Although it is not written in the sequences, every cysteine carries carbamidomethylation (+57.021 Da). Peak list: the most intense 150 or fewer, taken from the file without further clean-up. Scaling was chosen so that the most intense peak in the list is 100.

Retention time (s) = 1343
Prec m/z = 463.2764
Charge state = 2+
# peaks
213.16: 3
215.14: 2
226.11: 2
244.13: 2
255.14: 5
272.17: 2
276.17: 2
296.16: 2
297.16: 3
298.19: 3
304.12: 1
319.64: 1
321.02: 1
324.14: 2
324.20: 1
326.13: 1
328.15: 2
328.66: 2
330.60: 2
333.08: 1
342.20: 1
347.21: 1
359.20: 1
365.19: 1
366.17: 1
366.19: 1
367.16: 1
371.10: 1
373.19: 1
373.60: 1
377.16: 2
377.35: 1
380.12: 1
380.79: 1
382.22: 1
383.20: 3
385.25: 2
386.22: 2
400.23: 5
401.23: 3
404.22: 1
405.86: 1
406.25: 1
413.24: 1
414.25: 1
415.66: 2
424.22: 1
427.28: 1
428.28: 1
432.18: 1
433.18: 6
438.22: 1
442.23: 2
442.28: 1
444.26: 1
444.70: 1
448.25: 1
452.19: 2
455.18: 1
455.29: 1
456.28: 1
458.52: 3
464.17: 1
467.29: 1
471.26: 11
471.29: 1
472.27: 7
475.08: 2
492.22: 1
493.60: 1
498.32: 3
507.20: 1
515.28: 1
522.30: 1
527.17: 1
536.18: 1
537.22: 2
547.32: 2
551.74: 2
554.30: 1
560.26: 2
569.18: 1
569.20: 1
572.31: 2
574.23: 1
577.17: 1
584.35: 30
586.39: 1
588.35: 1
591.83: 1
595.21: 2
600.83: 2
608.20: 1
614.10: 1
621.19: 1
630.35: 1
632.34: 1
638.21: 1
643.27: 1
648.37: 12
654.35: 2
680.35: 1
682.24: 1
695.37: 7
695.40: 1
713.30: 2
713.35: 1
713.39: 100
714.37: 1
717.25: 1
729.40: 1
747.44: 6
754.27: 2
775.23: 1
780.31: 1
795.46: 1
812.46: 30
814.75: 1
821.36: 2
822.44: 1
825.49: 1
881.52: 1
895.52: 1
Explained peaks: 272.17 -> y2 | 400.23 -> y3 | 471.26 -> y4 | 584.35 -> y5 | 713.39 -> y6 | 812.46 -> y7 | 213.16 -> b2 | 342.20 -> b3 | 455.29 -> b4 | 255.14 -> y2-NH3 | 382.22 -> y3-H2O | 383.20 -> y3-NH3 | 695.37 -> y6-H2O | 413.24 -> internal-VEIA | 442.23 -> internal-EIAQ | 401.23 -> y3 13C
Top hit: IVEIAQPR
ID confidence: very high
Not ruled out: -
Elemental formula: C41H72N12O12 | Error: -1.1 ppm | Backbone bonds with an ion: 6 of 7 | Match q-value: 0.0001 | Protein: NADPH-dependent 7-cyano-7-deazaguanine reductase (queF, B8H0X4) | Position in protein: 101-108 | Organism: Caulobacter vibrioides

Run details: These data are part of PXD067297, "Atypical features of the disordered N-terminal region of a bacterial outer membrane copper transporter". The biological source of the sample is Caulobacter vibrioides NA1000. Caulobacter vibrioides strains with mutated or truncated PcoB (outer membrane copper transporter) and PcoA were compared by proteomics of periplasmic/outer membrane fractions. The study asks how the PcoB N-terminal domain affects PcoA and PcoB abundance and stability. Recorded for this sample: strain: NA1000; medium: PYE. Digestion of the proteins employed trypsin. Tandem mass spectra were obtained on timsTOF Pro.